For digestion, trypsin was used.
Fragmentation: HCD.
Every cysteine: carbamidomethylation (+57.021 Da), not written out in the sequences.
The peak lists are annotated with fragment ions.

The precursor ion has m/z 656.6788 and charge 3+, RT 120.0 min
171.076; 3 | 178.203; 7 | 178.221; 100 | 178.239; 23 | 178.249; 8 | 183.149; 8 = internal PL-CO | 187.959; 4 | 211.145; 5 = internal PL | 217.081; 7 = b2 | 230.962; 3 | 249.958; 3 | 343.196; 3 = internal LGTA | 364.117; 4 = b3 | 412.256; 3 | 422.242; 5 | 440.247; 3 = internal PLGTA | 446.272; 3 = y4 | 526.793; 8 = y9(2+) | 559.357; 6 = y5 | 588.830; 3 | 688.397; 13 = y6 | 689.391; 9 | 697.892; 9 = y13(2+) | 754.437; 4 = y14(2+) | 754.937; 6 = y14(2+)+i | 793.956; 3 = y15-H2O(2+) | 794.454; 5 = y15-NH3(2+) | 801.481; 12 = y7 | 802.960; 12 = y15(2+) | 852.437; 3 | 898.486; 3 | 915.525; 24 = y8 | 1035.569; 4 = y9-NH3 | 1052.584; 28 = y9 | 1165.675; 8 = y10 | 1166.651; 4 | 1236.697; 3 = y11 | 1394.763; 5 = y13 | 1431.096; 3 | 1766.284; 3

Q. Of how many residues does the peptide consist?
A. The peptide is 18 residues long.

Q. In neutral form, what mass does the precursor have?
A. 1967.015 Da [(m/z − 1.00728) × 3].

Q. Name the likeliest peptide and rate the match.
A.
#1 TDM[+15.9949]PLGTAIHNIEITLGR, 99%

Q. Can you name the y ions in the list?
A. y4, y5, y6, y7, y8, y9, y10, y11, y13, y14 and y15.

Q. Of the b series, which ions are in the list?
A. b2 and b3.

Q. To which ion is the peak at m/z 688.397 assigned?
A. The ion at m/z 688.397 is y6, corresponding to the last 6 residues (EITLGR), charge 1+.

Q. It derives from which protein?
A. Large ribosomal subunit protein uL2cz/uL2cy (rpl2-A, P56791), residues 131 to 148.